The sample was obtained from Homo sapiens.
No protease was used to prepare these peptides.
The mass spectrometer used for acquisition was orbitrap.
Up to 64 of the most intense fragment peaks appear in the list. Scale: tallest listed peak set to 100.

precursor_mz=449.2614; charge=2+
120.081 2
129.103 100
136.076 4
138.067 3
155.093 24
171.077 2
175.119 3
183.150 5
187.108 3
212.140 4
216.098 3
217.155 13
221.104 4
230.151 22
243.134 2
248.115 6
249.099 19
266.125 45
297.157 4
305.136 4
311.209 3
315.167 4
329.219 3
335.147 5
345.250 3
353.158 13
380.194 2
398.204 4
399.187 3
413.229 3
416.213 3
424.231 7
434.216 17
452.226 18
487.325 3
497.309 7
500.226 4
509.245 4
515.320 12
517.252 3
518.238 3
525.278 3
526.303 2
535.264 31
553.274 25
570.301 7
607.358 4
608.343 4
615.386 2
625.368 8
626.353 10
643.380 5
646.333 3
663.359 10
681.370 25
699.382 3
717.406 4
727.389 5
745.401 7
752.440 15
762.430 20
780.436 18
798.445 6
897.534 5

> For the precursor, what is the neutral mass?
896.508 Da. Working: subtract the proton mass 1.00728 from the m/z, then multiply by 2.

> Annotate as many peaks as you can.
217.155	y2 +VV
345.250	y3 +K
266.125	b2 +HQ
353.158	b3 +S
452.226	b4 +V
553.274	b5 +T
681.370	b6 +K
780.436	b7 +V
248.115	b2-H2O
249.099	b2-NH3
335.147	b3-H2O
434.216	b4-H2O
535.264	b5-H2O
663.359	b6-H2O
762.430	b7-H2O
424.231	a4
525.278	a5
752.440	a7
187.108	int. SV
212.140	int. TK-H2O
216.098	int. QS
230.151	int. TK
297.157	int. QSV-H2O
311.209	int. VTK-H2O
315.167	int. QSV
329.219	int. VTK
416.213	int. QSVT

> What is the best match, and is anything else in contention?
HQSVTKVV, 99%

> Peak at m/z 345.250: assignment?
The peak at m/z 345.250 belongs to y3, i.e. the last 3 residues (KVV), charge 1+.

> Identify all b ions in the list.
b2, b3, b4, b5, b6 and b7.

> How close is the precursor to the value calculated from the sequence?
By calculation the m/z is 449.2613, which means an error of +0.3 ppm.

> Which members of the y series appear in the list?
y2 and y3.